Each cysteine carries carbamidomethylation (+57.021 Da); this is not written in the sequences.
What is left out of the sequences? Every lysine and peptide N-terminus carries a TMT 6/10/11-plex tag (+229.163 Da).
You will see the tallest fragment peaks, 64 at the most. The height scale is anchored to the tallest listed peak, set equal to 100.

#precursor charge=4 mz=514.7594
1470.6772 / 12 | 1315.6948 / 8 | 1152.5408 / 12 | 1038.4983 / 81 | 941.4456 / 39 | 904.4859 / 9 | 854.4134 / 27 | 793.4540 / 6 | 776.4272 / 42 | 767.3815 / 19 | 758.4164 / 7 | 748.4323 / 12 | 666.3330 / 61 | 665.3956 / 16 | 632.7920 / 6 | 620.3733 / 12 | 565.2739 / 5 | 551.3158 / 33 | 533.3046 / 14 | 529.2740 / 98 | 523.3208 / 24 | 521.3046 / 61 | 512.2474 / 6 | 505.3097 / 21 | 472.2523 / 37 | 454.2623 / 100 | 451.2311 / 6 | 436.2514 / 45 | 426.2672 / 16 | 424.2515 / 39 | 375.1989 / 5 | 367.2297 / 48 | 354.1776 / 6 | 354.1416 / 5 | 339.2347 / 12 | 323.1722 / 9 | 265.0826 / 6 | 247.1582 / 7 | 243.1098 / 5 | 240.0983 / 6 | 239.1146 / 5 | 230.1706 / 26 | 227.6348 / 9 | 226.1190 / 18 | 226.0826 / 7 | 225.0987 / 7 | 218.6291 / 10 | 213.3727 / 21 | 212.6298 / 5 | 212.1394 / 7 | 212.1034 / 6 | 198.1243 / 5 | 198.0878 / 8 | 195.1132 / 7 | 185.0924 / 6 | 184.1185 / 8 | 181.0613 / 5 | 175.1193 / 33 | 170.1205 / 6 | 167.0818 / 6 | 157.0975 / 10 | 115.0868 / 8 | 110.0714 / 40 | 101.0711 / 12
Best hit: HSPPQQNPSSTHGPAER
Confidence: very strong
Molecular formula: C83[13C]4H135N28[15N]O29 | Precursor error: -0.0 ppm | From protein: Sphingomyelin phosphodiesterase 2 (SMPD2, O60906) | Residues: 283-299 | Organism: Homo sapiens | Neutral mass: 2055.008 Da
Matched peaks: y1 (175.12), y3 (375.20), y4 (472.25), y5 (529.27), y6 (666.33), y7 (767.38), y8 (854.41), y9 (941.45), y10 (1038.50), y11 (1152.54), b1 (367.23), b1++ (184.12), b2 (454.26), b2++ (227.63), b3 (551.32), b5 (776.43), b6 (904.49), y5-NH3 (512.25), b2-H2O (436.25), b2-H2O++ (218.63), b3-H2O (533.30), b5-H2O (758.42), a1 (339.23), a2 (426.27), a3 (523.32), a5 (748.43), SP-CO internal (157.10), SP-H2O internal (167.08), SP internal (185.09), PP internal (195.11), PQ-CO internal (198.12), NP internal (212.10), PQ internal (226.12), TH internal (239.11), QN internal (243.11), PPQ internal (323.17), PQQ internal (354.18), PPQQ internal (451.23), PPQQN internal (565.27), immonium Q (101.07), immonium H (110.07), intact tag (230.17)

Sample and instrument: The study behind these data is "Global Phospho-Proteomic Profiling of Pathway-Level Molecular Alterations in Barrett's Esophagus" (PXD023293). Material from Homo sapiens was analysed. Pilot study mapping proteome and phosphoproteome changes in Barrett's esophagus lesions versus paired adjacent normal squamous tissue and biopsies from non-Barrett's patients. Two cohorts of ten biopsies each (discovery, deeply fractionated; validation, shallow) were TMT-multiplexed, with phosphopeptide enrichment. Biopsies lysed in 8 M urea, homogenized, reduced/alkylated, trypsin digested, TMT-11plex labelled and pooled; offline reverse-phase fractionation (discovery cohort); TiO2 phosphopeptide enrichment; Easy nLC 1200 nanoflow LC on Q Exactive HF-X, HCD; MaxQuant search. Conditions of this sample: material: esophageal biopsy; multiplexed: Barrett's esophagus, paired adjacent normal and non-Barrett's control biopsies. The protease used was trypsin. MS used: Q Exactive HF-X. Processing: isotope clusters collapsed and converted to charge 1; other peaks left as measured.